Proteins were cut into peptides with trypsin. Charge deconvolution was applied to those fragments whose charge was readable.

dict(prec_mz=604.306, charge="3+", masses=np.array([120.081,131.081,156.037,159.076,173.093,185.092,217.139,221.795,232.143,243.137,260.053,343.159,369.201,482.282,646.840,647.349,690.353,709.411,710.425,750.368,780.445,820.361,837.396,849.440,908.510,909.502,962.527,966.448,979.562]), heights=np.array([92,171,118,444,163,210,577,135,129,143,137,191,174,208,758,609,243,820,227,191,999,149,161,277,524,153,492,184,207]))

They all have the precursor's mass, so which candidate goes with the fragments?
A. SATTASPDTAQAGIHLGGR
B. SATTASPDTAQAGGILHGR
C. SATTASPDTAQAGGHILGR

Choice B, SATTASPDTAQAGGILHGR. Matched b and y fragment ions: 8 for A, 10 for B and 8 for C.

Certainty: 99%
Fragment ions: y8+ (780.445) | y7+ (709.411) | y13++ (646.840) | y9+ (908.510) | y10-NH3+ (962.527) | b2+ (159.076) | y14++ (690.353) | int(SP) (185.092) | y4+ (482.282) | y10+ (979.562) | b4-H2O+ (343.159) | y3+ (369.201) | a2+ (131.081) | int(AT) (173.093) | y2+ (232.143)